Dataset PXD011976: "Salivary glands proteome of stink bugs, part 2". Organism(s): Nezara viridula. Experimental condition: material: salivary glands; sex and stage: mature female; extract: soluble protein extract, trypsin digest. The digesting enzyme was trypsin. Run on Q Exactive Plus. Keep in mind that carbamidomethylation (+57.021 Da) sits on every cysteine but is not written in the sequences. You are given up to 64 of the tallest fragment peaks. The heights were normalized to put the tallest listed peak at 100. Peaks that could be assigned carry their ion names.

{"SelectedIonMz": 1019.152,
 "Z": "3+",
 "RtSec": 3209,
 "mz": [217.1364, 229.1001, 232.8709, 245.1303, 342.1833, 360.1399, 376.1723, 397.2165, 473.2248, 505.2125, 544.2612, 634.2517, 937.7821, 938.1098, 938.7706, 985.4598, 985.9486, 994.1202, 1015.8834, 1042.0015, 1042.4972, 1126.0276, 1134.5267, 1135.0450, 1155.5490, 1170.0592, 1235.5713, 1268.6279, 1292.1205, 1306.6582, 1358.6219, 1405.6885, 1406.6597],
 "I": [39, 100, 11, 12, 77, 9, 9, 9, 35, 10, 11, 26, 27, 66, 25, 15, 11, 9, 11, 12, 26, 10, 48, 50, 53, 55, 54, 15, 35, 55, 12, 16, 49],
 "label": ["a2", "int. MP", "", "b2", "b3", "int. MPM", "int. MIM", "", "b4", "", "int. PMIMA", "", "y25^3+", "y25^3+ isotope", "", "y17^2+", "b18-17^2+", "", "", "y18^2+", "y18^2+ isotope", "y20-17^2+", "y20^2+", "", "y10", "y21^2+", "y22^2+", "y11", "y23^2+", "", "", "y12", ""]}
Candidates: {"LMPMIMAGQIDAYSQHISQFCSQSLAK": "90%"}
Molecular formula: C132H211N35O40S4
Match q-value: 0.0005
Protein match: Eukaryotic translation initiation factor 3 subunit H (NEZAVI_LOCUS480, A0A9P0H0U4)
Species: Nezara viridula
Neutral mass: 3054.434 Da
Stretches of unproven order: L1-M2, G8-Q9, D11-Q15, S18-K27